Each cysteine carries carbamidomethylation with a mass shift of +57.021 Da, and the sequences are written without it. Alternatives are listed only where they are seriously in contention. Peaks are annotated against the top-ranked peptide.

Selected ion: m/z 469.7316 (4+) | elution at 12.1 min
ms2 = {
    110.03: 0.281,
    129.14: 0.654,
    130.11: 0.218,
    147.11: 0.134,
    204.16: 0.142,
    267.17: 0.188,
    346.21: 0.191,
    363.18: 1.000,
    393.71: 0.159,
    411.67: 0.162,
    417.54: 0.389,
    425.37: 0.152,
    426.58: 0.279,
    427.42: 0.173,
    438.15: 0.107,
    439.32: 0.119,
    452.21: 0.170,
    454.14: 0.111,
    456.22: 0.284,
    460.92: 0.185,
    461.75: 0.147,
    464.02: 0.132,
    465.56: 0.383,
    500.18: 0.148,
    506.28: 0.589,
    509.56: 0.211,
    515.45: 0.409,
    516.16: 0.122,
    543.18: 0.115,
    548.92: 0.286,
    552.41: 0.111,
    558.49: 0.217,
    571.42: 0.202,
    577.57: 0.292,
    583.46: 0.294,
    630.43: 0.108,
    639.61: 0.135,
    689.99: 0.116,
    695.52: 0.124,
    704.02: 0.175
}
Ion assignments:
110.03,imm(H)
129.14,a1+ or y1-H2O+
147.11,y1+
204.16,y2+
393.71,b7++
438.15,b4-H2O+
452.21,y4-H2O+
456.22,b4+
465.56,prec-H2O++++
506.28,b9++
515.45,b13+++
543.18,b5+
558.49,b14+++
577.57,b15+++
630.43,b6+ or b11-H2O++
639.61,b11++
704.02,b12++
Best match: RPSDSSRPKEHEHEGK, 99%
Molecular formula: C76H122N28O28; Error: -0.6 ppm; Share of listed intensity explained: 46%; Bonds covered: 9 of 15; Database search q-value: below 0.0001; Source protein: SNW domain-containing protein 1 (Snw1, Q9CSN1); Protein's organism: Mus musculus; Order taken from the database: R1-D4, S6-R7, P8-K9, E10-H11

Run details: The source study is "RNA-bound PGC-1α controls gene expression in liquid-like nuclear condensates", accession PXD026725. The sample comes from Mus musculus. For digestion, trypsin was used. MS2 resolution: low (0.5 m/z tolerance).